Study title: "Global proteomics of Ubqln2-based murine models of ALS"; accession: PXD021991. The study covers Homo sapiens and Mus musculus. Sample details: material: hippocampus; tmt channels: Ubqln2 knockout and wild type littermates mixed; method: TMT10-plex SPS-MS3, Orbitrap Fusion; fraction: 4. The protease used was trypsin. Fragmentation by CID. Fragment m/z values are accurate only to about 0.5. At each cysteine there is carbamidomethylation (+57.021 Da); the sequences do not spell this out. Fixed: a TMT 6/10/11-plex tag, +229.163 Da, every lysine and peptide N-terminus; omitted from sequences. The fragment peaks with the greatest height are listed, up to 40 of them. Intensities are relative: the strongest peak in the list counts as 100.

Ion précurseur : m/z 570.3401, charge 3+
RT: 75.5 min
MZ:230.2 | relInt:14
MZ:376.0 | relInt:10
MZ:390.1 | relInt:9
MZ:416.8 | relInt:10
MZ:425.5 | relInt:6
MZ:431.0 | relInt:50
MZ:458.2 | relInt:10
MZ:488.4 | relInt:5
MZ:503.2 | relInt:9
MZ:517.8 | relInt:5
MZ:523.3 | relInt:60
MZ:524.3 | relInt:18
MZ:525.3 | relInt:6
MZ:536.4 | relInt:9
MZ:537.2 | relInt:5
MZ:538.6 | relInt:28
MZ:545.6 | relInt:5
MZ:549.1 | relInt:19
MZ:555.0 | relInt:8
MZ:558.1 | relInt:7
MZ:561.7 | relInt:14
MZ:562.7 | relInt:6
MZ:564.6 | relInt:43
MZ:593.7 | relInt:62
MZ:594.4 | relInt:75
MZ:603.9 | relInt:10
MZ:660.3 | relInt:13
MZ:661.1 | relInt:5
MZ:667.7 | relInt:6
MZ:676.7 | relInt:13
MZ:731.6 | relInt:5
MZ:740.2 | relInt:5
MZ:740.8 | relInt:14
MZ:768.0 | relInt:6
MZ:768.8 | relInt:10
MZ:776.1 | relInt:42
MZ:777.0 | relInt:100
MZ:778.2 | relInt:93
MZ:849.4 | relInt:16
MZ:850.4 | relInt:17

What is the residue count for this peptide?
It has 8 residues.

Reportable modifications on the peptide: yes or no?
No modification to report.

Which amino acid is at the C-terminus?
K, lysine.

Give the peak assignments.
376.0 y1+, 390.1 b1+, 425.5 y5++, 431.0 b3++, 503.2 b2+, 523.3 y2+, 524.3 y2+ isotope, 536.4 b5++, 564.6 p-H2O+++, 593.7 b6++, 603.9 y6++, 660.3 y7++, 849.4 y5+

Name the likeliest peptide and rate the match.
CIKPNDFK
Confidence: almost certain, 99%

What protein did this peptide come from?
Unconventional myosin-Va (MYO5A, Q9Y4I1, Homo sapiens), residues 660 to 667; the same sequence is also encoded elsewhere (other genes: 1).

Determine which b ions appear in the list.
b1, b2, b3, b5 and b6.